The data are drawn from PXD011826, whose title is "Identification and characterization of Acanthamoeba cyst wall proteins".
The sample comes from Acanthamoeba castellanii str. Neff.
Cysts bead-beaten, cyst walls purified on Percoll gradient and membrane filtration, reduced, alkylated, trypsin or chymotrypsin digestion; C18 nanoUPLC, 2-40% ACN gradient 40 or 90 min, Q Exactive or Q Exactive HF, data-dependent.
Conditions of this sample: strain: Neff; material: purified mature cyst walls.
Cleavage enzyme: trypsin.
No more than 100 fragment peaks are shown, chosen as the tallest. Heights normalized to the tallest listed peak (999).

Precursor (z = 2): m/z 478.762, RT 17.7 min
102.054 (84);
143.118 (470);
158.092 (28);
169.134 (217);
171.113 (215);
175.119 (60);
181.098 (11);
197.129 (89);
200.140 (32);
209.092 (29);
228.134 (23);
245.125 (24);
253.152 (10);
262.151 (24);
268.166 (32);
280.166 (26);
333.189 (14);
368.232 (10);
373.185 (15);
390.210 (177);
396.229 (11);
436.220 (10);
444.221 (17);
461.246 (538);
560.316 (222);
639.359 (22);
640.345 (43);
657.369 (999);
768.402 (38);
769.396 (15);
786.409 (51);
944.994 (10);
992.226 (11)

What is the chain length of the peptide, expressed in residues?
Its length is 10 residues.

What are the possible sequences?
GLEPVAGASR - confident

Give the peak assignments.
- y1+, 175.119
- y2+, 262.151
- y3+, 333.189
- y4+, 390.210
- y5+, 461.246
- y6+, 560.316
- y7+, 657.369
- y8+, 786.409
- b2+, 171.113
- y1-NH3+, 158.092
- y2-NH3+, 245.125
- y4-NH3+, 373.185
- y5-NH3+, 444.221
- y7-H2O+, 639.359
- y7-NH3+, 640.345
- y8-H2O+, 768.402
- a2+, 143.118
- internal PV-CO, 169.134
- internal PV, 197.129
- internal VAG, 228.134
- internal PVA, 268.166
- imm E, 102.054

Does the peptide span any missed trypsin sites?
It has none.

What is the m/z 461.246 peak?
At m/z 461.246: y5+, corresponding to the last 5 residues (AGASR), charge 1+.

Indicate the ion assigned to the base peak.
What appears at m/z 657.369 is y7+, namely the last 7 residues (PVAGASR), charge 1+.

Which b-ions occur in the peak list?
b2.